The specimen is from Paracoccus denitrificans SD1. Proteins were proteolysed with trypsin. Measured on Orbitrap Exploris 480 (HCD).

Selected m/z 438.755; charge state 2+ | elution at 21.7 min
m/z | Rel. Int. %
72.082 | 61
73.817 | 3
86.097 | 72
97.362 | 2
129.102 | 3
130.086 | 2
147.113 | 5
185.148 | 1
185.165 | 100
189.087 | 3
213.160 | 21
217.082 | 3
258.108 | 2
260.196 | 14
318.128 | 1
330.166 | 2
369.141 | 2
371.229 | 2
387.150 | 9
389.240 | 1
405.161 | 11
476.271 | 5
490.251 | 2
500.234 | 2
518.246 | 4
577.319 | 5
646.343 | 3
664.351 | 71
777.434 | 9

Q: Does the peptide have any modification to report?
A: No modification to report.

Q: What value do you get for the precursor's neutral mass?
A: 875.495 Da, found by subtracting 1.00728 from the m/z and multiplying the difference by 2.

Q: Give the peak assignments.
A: y(1) at 147.11; y(2) at 260.20; y(3) at 389.24; y(4) at 476.27; y(5) at 577.32; y(6) at 664.35; y(7) at 777.43; b(2) at 213.16; y(1)-18 at 129.10; y(1)-17 at 130.09; y(3)-18 at 371.23; y(6)-18 at 646.34; a(2) at 185.17; int ST at 189.09; int SE at 217.08; int TSE at 318.13; int SEI at 330.17; int STSE at 405.16; V immonium at 72.08; L/I immonium at 86.10

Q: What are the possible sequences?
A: VISTSEIK
Conf.: secure, 99%
Runners-up: none

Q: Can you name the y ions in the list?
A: y1, y2, y3, y4, y5, y6 and y7.

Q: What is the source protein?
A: Aspartokinase (Pden_0862, A1B0C9), residues 385 to 392.

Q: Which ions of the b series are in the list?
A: b2.